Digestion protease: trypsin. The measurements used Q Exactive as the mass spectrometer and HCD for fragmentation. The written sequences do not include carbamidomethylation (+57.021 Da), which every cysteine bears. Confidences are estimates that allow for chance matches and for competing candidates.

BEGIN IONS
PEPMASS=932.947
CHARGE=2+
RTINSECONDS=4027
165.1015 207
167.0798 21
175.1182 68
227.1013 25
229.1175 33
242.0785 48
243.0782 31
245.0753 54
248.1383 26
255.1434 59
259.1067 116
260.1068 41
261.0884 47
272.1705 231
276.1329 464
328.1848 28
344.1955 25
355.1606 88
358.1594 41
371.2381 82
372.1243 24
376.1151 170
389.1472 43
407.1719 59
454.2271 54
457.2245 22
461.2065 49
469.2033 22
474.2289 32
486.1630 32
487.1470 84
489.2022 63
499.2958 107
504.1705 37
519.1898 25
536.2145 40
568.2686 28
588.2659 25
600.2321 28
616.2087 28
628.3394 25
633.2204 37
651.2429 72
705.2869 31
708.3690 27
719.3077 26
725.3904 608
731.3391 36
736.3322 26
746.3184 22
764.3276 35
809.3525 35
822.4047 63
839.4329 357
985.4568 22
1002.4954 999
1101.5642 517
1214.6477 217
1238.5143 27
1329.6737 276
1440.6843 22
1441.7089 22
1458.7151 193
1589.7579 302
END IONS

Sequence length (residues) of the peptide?
15 amino acid residues.

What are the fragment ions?
y1 +R 175.12; y2 +P 272.17; y3 +V 371.24; y4 +Q 499.30; y5 +E 628.34; y6 +P 725.39; y7 +N 839.43; y8 +Y 1002.50; y9 +V 1101.56; y10 +L 1214.65; y11 +D 1329.67; y12 +E 1458.72; y13 +M 1589.76; b2 +FQ 276.13; b3 +M 407.17; b4 +E 536.21; b5 +D 651.24; b6 +L 764.33; y2-NH3 255.14; y6-NH3 708.37; y7-NH3 822.40; b2-NH3 259.11; b4-NH3 519.19; b6-H2O 746.32; a2 248.14; a6 736.33; internal PE 227.10; internal DL 229.12; internal ME-H2O 243.08; internal ED 245.08; internal QM 260.11; internal ME 261.09; internal DLV 328.18; internal PEQ 355.16; internal EDL 358.16; internal MED 376.12; internal QME 389.15; internal PEQV 454.23; internal EDLV 457.22; internal NPEQ 469.20; internal VYNP 474.23; internal MEDL 489.20; internal QMED 504.17

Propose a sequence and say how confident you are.
1. FQMEDLVYNPEQVPR, 99%

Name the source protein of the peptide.
Alpha-2-macroglobulin-like protein 1 (A2ML1, A8K2U0), residues 419 to 433.

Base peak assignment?
The peak at m/z 1002.4954 is the ion y8, which here means the last 8 residues (YNPEQVPR), charge 1+.